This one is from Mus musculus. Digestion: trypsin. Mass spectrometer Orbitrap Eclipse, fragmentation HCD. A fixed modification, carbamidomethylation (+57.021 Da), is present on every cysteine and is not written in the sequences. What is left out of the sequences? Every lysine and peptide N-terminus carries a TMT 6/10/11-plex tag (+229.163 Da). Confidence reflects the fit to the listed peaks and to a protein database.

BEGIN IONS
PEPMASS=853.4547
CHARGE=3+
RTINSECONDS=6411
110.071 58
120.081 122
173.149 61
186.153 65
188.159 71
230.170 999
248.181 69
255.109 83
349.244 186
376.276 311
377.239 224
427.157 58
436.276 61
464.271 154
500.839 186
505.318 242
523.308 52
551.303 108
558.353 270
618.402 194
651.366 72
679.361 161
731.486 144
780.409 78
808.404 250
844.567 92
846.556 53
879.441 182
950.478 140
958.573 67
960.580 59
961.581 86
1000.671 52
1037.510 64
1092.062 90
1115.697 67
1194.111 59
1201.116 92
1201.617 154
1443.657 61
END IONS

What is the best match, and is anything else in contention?
FSSQEAASSFGDDRLLIEK (0.99)

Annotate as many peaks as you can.
120.081 imm. F, 230.170 tag ion, 349.244 a1, 376.276 y1, 377.239 b1, 436.276 a2, 464.271 b2, 500.839 y6++, 505.318 y2, 523.308 a3, 551.303 b3, 558.353 y7++, 618.402 y3, 651.366 a4, 679.361 b4, 731.486 y4, 780.409 a5, 808.404 b5, 844.567 y5, 879.441 b6, 950.478 b7, 1000.671 y6, 1037.510 b8, 1115.697 y7, 1443.657 b12

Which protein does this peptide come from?
Propionyl-CoA carboxylase alpha chain, mitochondrial (Pcca, Q91ZA3), residues 240 to 258.

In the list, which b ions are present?
b1, b2, b3, b4, b5, b6, b7, b8 and b12.